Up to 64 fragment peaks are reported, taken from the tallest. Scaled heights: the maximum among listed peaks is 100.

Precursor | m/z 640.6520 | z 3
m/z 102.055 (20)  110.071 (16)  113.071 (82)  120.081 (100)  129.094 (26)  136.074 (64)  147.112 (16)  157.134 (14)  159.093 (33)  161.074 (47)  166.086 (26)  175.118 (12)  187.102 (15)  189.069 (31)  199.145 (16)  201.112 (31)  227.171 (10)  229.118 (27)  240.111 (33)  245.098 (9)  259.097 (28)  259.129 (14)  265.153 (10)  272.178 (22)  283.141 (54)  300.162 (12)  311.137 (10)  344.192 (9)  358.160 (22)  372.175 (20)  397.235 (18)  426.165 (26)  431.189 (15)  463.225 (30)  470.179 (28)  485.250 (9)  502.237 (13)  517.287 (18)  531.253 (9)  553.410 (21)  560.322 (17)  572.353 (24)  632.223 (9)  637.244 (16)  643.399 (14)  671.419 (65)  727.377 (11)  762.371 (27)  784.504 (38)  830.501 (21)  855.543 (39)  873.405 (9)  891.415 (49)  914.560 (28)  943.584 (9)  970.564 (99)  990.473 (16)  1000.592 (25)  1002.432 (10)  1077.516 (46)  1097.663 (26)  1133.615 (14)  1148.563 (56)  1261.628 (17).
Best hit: GMVEELLASVESDYHIK
Match confidence: 99%
Not ruled out: none in contention
Modified residues: none | Formula: C84H134N20O29S | Calculated monoisotopic mass: 1918.9346 Da | Share of listed intensity explained: 28% | Cleavages seen: 9 of 16 | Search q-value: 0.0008 | Neutral mass: 1918.934 Da | Stretches of unproven order: G1-M2, V3-L6, S12-D13, Y14-I16
Assigned peaks:
mz,ion
102.055,imm. E
110.071,imm. H
136.074,imm. Y
147.112,y1
161.074,a2
189.069,b2
358.160,int. VEE
372.175,int. EEL
560.322,y4
762.371,y6
873.405,y7-H2O
891.415,y7
990.473,y8
1077.516,y9
1148.563,y10
1261.628,y11
Likely also present: FYDAIVNALVR, charge 2, m/z 640.85; its peaks: y1 175.118, b2 311.137, b3 426.165, y5 572.353, y6 671.419, y7 784.504, y8 855.543, y9 970.564

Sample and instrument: Digestion enzyme: trypsin.